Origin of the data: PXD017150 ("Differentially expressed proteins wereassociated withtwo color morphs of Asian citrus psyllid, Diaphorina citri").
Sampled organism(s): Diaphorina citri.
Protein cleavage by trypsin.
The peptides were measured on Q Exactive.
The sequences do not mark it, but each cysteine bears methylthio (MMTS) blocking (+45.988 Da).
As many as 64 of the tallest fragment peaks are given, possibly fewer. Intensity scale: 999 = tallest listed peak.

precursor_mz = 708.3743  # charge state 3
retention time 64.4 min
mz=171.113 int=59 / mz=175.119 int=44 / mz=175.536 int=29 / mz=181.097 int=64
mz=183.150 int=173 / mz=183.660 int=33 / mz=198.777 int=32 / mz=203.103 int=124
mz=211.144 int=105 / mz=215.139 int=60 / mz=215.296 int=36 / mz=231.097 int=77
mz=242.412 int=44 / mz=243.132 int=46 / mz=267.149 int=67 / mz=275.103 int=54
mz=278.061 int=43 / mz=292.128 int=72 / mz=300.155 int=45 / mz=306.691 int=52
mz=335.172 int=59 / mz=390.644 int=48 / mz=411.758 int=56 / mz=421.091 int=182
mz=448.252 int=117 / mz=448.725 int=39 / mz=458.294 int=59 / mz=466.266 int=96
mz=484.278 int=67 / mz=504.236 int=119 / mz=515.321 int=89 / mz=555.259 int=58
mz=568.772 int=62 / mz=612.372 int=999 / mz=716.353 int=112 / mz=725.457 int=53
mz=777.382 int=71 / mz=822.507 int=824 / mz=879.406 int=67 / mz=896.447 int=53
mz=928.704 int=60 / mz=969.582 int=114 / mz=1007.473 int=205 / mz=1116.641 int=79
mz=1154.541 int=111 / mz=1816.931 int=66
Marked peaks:
- y4, 458.294
- y5 +G, 515.321
- y6 +P, 612.372
- y6++, 306.691
- y7 +L, 725.457
- y8 +P, 822.507
- y8++, 411.758
- y9 +F, 969.582
- y10 +F, 1116.641
- b2 +TE, 231.097
- b6, 716.353
- b7 +Y, 879.406
- b8 +Q, 1007.473
- b8++, 504.236
- b9 +F, 1154.541
- b9-H2O++, 568.772
- a2, 203.103
- int(PL-CO), 183.150
- int(PL), 211.144
- int(TL), 215.139
- int(LE), 243.132
- int(YQ), 292.128
- int(PGPTL), 466.266
Call: TEDKLEYQFFPLPGPTLK
Estimated confidence: 0.99
Not ruled out: nothing close
PTMs: none; Formula: C101H151N21O29; Calculated mass: 2122.0987 Da; Precursor mass error: +1.1 ppm; Explained intensity: 73%; Bonds covered: 10 of 17; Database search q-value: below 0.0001; Protein's organism: Diaphorina citri; Observed mass: 2122.101 Da; Residues the ladder does not order: T1-E2, D3-E6, P15-K18